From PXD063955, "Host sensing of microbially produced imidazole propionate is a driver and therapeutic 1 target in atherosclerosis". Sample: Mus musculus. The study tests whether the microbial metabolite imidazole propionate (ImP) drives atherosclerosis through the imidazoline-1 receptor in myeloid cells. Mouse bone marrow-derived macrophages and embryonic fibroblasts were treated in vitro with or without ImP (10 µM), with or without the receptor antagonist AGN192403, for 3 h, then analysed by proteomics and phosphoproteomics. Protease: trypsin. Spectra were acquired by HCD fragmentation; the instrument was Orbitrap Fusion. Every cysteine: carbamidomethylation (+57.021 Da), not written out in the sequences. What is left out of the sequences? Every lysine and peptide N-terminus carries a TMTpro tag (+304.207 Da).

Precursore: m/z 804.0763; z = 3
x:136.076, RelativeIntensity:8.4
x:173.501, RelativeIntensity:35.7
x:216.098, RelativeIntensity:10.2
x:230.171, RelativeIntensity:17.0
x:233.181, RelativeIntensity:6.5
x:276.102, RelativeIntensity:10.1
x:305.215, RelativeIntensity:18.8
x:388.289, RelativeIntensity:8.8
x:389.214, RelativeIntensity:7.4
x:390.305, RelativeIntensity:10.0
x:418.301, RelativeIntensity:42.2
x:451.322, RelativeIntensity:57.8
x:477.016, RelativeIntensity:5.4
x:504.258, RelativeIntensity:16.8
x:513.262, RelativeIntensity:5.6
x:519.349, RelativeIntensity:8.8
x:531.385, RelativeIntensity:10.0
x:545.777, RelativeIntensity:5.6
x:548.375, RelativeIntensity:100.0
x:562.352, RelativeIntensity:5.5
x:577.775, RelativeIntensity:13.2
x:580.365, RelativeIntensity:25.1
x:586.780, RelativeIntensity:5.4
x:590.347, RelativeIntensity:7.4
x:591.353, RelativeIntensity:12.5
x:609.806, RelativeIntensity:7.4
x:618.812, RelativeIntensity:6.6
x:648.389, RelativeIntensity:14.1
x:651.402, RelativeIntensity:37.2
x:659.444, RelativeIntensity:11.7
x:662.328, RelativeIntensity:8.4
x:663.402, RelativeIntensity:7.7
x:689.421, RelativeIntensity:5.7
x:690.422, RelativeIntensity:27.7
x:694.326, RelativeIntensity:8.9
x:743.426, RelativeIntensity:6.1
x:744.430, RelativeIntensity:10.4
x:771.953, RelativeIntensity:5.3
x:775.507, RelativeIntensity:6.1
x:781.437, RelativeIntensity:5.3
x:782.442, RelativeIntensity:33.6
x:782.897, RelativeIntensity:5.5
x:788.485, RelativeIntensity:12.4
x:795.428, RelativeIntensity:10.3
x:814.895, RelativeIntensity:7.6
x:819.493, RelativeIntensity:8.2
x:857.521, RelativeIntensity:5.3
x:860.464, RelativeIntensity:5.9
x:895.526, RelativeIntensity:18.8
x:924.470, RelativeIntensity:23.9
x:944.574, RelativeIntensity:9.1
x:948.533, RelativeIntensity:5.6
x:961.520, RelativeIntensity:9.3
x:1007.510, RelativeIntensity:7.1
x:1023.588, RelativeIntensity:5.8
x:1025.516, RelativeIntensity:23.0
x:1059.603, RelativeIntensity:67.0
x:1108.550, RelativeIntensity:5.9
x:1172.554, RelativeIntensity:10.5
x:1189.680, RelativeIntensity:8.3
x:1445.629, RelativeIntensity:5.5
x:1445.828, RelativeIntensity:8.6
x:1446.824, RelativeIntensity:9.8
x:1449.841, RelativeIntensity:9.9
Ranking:
* LTEM[Oxidation]ETM[Oxidation]QSQLMAEK 99%
Modifications: oxidation on M4 and oxidation on M7; Formula: C88[13C]14H174N20[15N]4O35S3; Calculated mass: 2409.2087 Da; Backbone bonds with an ion: 13 of 14
Identified fragments: 305.215 -> cleaved tag | 390.305 -> a1 | 418.301 -> b1 | 451.322 -> y1 | 519.349 -> b2 | 562.352 -> y2-18 | 580.365 -> y2 | 648.389 -> b3 | 651.402 -> y3 | 782.442 -> y4 | 795.428 -> b4 | 895.526 -> y5 | 924.470 -> b5 | 961.520 -> b6-64 | 1007.510 -> b6-18 | 1023.588 -> y6 | 1025.516 -> b6 | 1108.550 -> b7-64 | 1172.554 -> b7